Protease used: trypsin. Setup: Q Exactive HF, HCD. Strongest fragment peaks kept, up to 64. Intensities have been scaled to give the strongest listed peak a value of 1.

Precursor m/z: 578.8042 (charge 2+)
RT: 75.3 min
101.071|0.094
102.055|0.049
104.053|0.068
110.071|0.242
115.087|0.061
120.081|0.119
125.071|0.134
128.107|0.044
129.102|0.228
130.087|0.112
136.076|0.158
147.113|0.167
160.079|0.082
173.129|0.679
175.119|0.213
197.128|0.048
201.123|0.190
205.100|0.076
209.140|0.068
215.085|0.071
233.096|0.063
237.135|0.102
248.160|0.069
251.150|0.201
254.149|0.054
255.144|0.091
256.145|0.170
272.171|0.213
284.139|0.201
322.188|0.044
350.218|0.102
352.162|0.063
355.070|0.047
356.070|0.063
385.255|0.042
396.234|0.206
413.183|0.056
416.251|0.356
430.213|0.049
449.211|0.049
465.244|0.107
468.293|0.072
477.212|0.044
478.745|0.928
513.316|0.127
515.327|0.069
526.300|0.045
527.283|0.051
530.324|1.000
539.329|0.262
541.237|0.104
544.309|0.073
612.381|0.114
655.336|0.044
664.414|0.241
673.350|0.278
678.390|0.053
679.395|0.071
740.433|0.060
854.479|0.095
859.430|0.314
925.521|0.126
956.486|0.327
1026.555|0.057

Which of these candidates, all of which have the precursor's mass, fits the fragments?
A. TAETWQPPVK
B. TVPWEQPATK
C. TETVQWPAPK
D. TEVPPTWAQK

Candidate B: TVPWEQPATK. The counts of b and y ions that match are 1 for A, 10 for B, 1 for C and 1 for D.

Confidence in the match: 99%
Assignments:
- 147.113: y1
- 248.160: y2
- 416.251: y4
- 544.309: y5
- 673.350: y6
- 859.430: y7
- 430.213: y7++
- 956.486: y8
- 478.745: y8++
- 201.123: b2
- 129.102: y1-H2O
- 130.087: y1-NH3
- 526.300: y5-H2O
- 527.283: y5-NH3
- 655.336: y6-H2O
- 173.129: a2
- 413.183: internal-PWE
- 541.237: internal-PWEQ
- 101.071: Q immonium
- 102.055: E immonium
Probable co-eluting peptide: MTANQVQIPR/2 at m/z 579.31, with y1 175.119, b2 233.096, y2 272.171, y3 385.255, y4 513.316, y5 612.381, y7 854.479, y8 925.521